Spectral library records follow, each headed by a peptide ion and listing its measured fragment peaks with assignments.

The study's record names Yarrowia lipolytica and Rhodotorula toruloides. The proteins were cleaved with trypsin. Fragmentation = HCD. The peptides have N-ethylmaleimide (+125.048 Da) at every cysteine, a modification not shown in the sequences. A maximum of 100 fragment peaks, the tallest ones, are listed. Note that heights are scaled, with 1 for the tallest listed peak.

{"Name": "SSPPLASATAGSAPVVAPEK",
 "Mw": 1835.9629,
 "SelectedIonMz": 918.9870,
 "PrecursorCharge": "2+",
 "peaks": [[831.957, 1.00, "y18^2+"], [1284.678, 0.15, "y14"], [373.208, 0.13, "y3"], [954.524, 0.11, "y10"], [1126.609, 0.10, "y12"], [444.245, 0.08, "y4"], [822.951, 0.08, "y18-18^2+"], [1025.563, 0.07, "y11"], [1355.715, 0.07, "y15"], [1197.647, 0.06, "y13"], [739.435, 0.06, "y7"], [1565.855, 0.06, "y17"], [379.233, 0.05, "int. PPLA"], [553.298, 0.04, "b6"], [308.196, 0.04, "int. PPL"], [535.287, 0.04, "b6-18"], [1290.705, 0.04], [543.313, 0.03, "y5"], [897.503, 0.02, "y9"], [810.471, 0.02, "y8"], [711.366, 0.02, "b8"], [466.265, 0.02, "int. PPLAS"], [924.477, 0.02], [254.113, 0.02, "b3-18"], [865.444, 0.02, "b10-18"], [812.413, 0.02, "b9"], [640.328, 0.02, "b7"], [1219.661, 0.02], [1468.799, 0.02, "y16"], [693.355, 0.02, "b8-18"], [883.451, 0.02, "b10"], [1120.600, 0.02], [482.260, 0.01, "b5"], [1080.536, 0.01, "b13-18"], [783.428, 0.01, "y17^2+"], [638.350, 0.01], [909.983, 0.01, "prec-18^2+"], [709.388, 0.01], [906.465, 0.01], [280.201, 0.01], [622.319, 0.01, "b7-18"], [537.303, 0.01, "int. PPLASA"], [511.272, 0.01], [448.255, 0.01], [369.175, 0.01, "b4"], [517.276, 0.01], [794.403, 0.01, "b9-18"], [397.244, 0.01], [227.102, 0.01, "int. PE"], [1098.546, 0.01, "b13"], [1464.772, 0.01, "b17"]]}
Estimated confidence: 0.99

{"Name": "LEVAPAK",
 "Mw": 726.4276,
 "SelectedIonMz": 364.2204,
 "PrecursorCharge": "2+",
 "peaks": [[315.202, 1.00, "y3"], [215.139, 0.60, "a2"], [485.308, 0.41, "y5"], [614.347, 0.33, "y6"], [243.133, 0.29, "b2"], [386.239, 0.28, "y4"], [147.112, 0.19, "y1"], [346.223, 0.17], [169.097, 0.10, "int. AP"], [596.339, 0.10, "y6-18"], [218.149, 0.10, "y2"], [129.102, 0.08, "y1-18"], [297.192, 0.07, "y3-18"], [141.102, 0.06, "int. AP-28"], [130.086, 0.05, "y1-17"], [110.071, 0.05], [197.128, 0.04], [171.112, 0.03, "int. VA"], [426.221, 0.03], [240.134, 0.03, "int. APA"], [187.107, 0.03], [251.150, 0.03], [268.164, 0.02, "int. VAP"], [285.844, 0.02], [342.205, 0.02, "b3"], [339.202, 0.02, "int. VAPA"], [178.327, 0.02], [235.092, 0.02], [143.118, 0.02, "int. VA-28"], [187.090, 0.02], [175.118, 0.02], [285.991, 0.02], [200.139, 0.02, "y2-18"], [120.080, 0.02], [368.231, 0.02, "y4-18"], [379.197, 0.02], [159.092, 0.02], [201.123, 0.02, "y2-17"], [557.305, 0.02], [183.112, 0.02], [170.059, 0.02], [540.277, 0.01], [178.312, 0.01], [229.118, 0.01, "int. EV"], [152.107, 0.01], [174.066, 0.01], [311.206, 0.01], [539.306, 0.01], [468.243, 0.01], [300.154, 0.01, "int. EVA"], [170.117, 0.01], [213.613, 0.01], [223.155, 0.01], [158.092, 0.01], [215.173, 0.01], [433.075, 0.01], [297.124, 0.01], [180.101, 0.01], [307.667, 0.01], [284.102, 0.01], [251.883, 0.01], [136.076, 0.01]]}
Estimated confidence: 0.99

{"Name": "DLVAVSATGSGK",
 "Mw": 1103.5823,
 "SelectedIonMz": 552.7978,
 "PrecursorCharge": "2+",
 "peaks": [[777.411, 1.00, "y9"], [918.493, 0.83], [459.751, 0.69], [201.123, 0.65, "a2"], [229.118, 0.65, "b2"], [129.102, 0.60, "y1-18"], [607.306, 0.57, "y7"], [706.374, 0.52, "y8"], [876.472, 0.46, "y10"], [328.187, 0.36, "b3"], [186.124, 0.28, "y2-18"], [399.224, 0.20, "b4"], [821.440, 0.18], [990.496, 0.16], [674.372, 0.14], [520.273, 0.14, "y6"], [147.112, 0.13, "y1"], [597.787, 0.12], [449.236, 0.12, "y5"], [348.188, 0.10, "y4"], [217.133, 0.10], [169.097, 0.09], [171.113, 0.09, "int. VA"], [530.928, 0.09], [245.129, 0.09], [589.289, 0.08, "y7-18"], [240.135, 0.08, "int. AVS-18"], [574.252, 0.08], [531.261, 0.06], [673.321, 0.06], [502.252, 0.06], [141.102, 0.06], [759.387, 0.06], [228.134, 0.06], [110.071, 0.06], [960.453, 0.05], [549.261, 0.05], [130.086, 0.05, "y1-17"], [178.317, 0.05], [183.113, 0.05], [143.118, 0.04, "int. VA-28"], [747.409, 0.04], [235.119, 0.04], [875.457, 0.04], [973.473, 0.04], [258.145, 0.04, "int. AVS"], [575.303, 0.04], [120.081, 0.04], [746.410, 0.04], [632.394, 0.04], [291.167, 0.04, "y3"], [283.169, 0.04], [754.375, 0.04], [276.154, 0.04], [688.359, 0.04, "y8-18"], [644.311, 0.04], [528.251, 0.04], [459.225, 0.03], [316.164, 0.03], [841.401, 0.03], [647.326, 0.03], [204.134, 0.03, "y2"], [345.249, 0.03], [631.388, 0.03], [359.208, 0.03], [286.141, 0.03], [556.248, 0.03], [387.203, 0.03], [263.071, 0.03], [187.108, 0.03, "y2-17"], [218.151, 0.03], [658.317, 0.03], [353.692, 0.03, "y8^2+"], [136.076, 0.03], [918.701, 0.02], [858.449, 0.02], [961.445, 0.02], [344.197, 0.02], [989.492, 0.02], [362.141, 0.02], [282.180, 0.02], [675.385, 0.02], [139.086, 0.02], [498.296, 0.02, "b5"], [831.405, 0.02], [129.091, 0.02], [470.296, 0.02, "a5"], [332.238, 0.02], [714.847, 0.02], [759.864, 0.02], [543.295, 0.02], [772.384, 0.02], [201.145, 0.02], [955.465, 0.02], [588.784, 0.02], [477.200, 0.02], [312.195, 0.02], [300.155, 0.02], [175.119, 0.02], [211.107, 0.02, "b2-18"]]}
Estimated confidence: 0.99